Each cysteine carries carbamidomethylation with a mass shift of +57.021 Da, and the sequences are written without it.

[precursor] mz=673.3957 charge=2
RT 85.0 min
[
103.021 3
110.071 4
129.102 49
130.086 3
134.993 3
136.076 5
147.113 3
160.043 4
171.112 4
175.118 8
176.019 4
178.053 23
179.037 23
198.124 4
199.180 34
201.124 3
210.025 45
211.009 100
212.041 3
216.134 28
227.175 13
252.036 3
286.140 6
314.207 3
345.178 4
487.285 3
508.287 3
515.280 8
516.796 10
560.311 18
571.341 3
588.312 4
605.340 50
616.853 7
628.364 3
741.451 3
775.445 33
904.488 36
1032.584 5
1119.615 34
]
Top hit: IISKEGIPGLYR
Certainty: 99%
Molecular formula: C62H104N16O17
Precursor error: +0.2 ppm
Intensity explained: 52%
Cleavages seen: 9 of 11
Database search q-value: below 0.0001
Observed mass: 1344.777 Da
Residues the ladder does not order: G9-Y11
What each peak is:
immonium Y 136.08
internal GI 171.11
y1 175.12
internal SK-H2O 198.12
a2 199.18
internal IS 201.12
internal SK 216.13
b2 227.18
b3 314.21
internal SKE 345.18
y4 508.29
y9 2+ 516.80
y10 2+ 560.31
b5 571.34
y5-NH3 588.31
y5 605.34
y11 2+ 616.85
b6 628.36
b7 741.45
y7 775.45
y8 904.49
y9 1032.58
y10 1119.62

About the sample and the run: Organisms in this study: Homo sapiens and Mus musculus. Cleaved with trypsin. Data were collected on Q Exactive.